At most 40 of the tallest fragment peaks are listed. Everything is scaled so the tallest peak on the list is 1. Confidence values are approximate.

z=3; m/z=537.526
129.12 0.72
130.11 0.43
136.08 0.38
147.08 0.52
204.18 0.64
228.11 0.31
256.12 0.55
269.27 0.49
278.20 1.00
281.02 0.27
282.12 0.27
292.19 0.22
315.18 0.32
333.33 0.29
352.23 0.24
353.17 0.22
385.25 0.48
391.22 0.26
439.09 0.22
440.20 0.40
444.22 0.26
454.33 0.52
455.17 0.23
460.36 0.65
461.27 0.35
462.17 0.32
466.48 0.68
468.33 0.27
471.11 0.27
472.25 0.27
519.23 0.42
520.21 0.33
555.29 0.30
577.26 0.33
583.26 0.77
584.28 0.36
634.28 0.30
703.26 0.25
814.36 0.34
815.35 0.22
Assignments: {"y1 +K": 147.08, "y2 +G": 204.18, "y3 +E": 333.33, "y5 +DE": 577.26, "y6 +G": 634.28, "b2 +RV": 256.12, "b3 +E": 385.25, "y4-H2O": 444.22, "y7-H3PO4": 703.26, "y7-H3PO4 2+": 352.23, "b4-H3PO4": 454.33, "b5-H3PO4": 583.26, "b5-H3PO4 2+": 292.19, "b7-H3PO4 2+": 440.20, "a1 or y1-H2O": 129.12, "a2 or b4-H3PO4 2+": 228.11, "b5-H3PO4 13C": 584.28}
Putative peptide: RVES[+79.9663]EES[+79.9663]GDEEGK
Confidence: 0.99
Mods: phosphorylation on S4 and phosphorylation on S7 | Elemental formula: C56H93N17O34P2 | Calculated mass: 1609.5546 Da | Share of listed intensity explained: 46% | Backbone bonds with an ion: 7 of 12 | Source protein: Protein phosphatase 1 regulatory subunit 7 (Ppp1r7, Q3UM45) | Position in protein: 21-33 | Species: Mus musculus | Measured neutral mass: 1609.556 Da | Stretches of unproven order: R1-V2, S4-S7, D9-E10

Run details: Sample from Mus musculus. Measured on Orbitrap Fusion Lumos. Low-resolution MS/MS; allow 0.5 m/z on fragment masses.